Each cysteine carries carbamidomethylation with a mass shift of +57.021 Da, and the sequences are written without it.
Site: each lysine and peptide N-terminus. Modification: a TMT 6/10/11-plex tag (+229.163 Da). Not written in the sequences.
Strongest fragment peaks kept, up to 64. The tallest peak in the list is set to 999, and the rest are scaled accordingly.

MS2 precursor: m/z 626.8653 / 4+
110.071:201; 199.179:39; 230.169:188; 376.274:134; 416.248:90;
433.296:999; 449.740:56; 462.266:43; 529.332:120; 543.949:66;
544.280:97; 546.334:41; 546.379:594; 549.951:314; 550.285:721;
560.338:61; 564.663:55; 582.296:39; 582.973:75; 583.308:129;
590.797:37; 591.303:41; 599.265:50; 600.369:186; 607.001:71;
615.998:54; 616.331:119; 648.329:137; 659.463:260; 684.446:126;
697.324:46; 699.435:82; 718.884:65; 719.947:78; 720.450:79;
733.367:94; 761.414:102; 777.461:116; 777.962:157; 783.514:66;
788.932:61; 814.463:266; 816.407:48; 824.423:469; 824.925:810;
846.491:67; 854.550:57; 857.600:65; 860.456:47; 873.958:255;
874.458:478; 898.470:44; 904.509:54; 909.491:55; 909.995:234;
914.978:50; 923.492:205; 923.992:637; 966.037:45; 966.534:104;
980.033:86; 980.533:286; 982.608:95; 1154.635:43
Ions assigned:
110.071 H immonium
230.169 intact tag
376.274 y1
416.248 b1
433.296 y2
529.332 b2
546.379 y3
549.951 b12+++
582.973 b13+++
583.308 b13+++ isotope
590.797 b8++
591.303 b8++ isotope
600.369 b3
615.998 b14+++
659.463 y4
699.435 b4
719.947 y11++
720.450 y11++ isotope
777.461 y12++
777.962 y12++ isotope
814.463 b5
824.423 b12++
824.925 b12++ isotope
857.600 y6
873.958 b13++
874.458 b13++ isotope
914.978 b14-NH3++
923.492 b14++
980.033 b15++
Potential peptides:
1. WLAVDHDNVRPDVVLLGK: secure, 99%
Modified residues: only the fixed ones
Molecular formula: C109[13C]8H188N28[15N]2O30
Theoretical neutral mass: 2503.4317 Da
Mass error: +0.2 ppm
Cleavages seen: 14 of 17
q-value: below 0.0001
Taxon: Felis catus
Order taken from the database: V9-D12
Probably co-isolated: LVLEVAQHLGESTVR/3 at m/z 627.36, with y4 462.266, y6 648.329, b4 684.446, y7 761.414, b5 783.514, b6 854.550, y8 898.470, b7 982.608

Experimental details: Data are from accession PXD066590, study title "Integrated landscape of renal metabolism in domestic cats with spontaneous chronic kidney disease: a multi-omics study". The sample analysed here came from Felis catus. Protease used: trypsin. Acquisition was done on Orbitrap Fusion Lumos.